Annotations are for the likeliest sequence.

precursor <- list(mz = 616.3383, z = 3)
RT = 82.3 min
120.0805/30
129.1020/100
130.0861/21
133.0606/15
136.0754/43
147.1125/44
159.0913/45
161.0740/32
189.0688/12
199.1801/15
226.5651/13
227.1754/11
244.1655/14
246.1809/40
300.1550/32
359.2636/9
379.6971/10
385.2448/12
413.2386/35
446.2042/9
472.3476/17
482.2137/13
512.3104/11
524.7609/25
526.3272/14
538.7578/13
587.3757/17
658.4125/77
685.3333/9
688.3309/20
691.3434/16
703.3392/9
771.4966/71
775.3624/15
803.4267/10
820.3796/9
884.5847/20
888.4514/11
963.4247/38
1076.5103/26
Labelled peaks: 129.1020 y1-H2O | 130.0861 y1-NH3 | 147.1125 y1 | 161.0740 a2 | 189.0688 b2 | 199.1801 internal II-CO | 227.1754 internal II | 246.1809 y2 | 300.1550 internal IAD | 359.2636 y3 | 413.2386 internal IIAD | 446.2042 b4 | 472.3476 y4 | 482.2137 b8++ | 538.7578 b9++ | 587.3757 y5 | 658.4125 y6 | 685.3333 b6-H2O | 688.3309 b12++ | 703.3392 b6 | 771.4966 y7 | 884.5847 y8 | 963.4247 b8 | 1076.5103 b9
Rank 1: GMKEKEMEIIADLIVK
Match probability: 0.99
PTMs: none
Precursor mass error: -0.7 ppm
Protein: Serine hydroxymethyltransferase (glyA, H9UAC1)
Protein positions: 369-384
Precursor neutral mass: 1845.993 Da
Order not shown by the fragments: G1-M2, K3-E4, K5-E6, M7-E8

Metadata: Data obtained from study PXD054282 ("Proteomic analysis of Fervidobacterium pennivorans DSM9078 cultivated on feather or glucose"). Derived from Fervidobacterium pennivorans DSM 9078. Experimental condition: strain: DSM 9078; genome: CP003260. enzyme=trypsin. MS used: Orbitrap Exploris 480.